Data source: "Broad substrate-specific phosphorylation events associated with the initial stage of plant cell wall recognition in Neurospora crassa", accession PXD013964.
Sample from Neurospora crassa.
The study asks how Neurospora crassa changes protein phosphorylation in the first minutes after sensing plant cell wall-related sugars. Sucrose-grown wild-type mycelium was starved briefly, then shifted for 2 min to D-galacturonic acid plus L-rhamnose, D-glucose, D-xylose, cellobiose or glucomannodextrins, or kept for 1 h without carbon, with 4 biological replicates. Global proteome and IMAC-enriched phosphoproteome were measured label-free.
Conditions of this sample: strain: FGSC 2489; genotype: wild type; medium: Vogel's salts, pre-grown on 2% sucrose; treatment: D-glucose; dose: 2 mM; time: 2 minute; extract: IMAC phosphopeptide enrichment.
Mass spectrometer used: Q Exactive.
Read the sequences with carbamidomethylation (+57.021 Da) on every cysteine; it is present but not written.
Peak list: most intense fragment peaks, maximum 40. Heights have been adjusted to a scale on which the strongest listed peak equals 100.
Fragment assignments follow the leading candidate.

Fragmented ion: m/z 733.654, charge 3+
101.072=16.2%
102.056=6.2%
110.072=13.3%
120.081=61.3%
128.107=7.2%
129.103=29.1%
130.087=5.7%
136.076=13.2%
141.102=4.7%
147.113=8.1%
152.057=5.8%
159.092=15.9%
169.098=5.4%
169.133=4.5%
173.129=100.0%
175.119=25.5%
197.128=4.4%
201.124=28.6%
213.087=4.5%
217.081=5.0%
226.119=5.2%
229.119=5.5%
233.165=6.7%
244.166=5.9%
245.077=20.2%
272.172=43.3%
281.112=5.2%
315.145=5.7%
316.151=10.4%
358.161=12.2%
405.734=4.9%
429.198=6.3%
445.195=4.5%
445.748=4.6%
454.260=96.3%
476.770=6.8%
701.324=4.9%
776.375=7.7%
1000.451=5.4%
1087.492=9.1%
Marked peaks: a(2) = 173.129; immonium F = 120.081; y(2) = 272.172; b(2) = 201.124; y(1) = 175.119; internal DE = 245.077; immonium Q = 101.072; immonium W = 159.092; immonium H = 110.072; internal DEL = 358.161; b(3) = 316.151; y(10)-H3PO4 = 1087.492; y(7)-H3PO4 = 776.375; internal DELA = 429.198; immonium E = 102.056; internal WQ = 315.145; internal DE-CO = 217.081; y(12)-H3PO4++ = 701.324; b(4) = 445.195
Potential peptides:
#1 TVDELAAWQSSHSSFNS[Phospho]PR - favoured, 70%
#2 TVDELAAWQSSHSS[Phospho]FNSPR - outside chance, 15%
#3 TVDELAAWQSSHS[Phospho]SFNSPR - outside chance, 10%
Observed mass: 2197.940 Da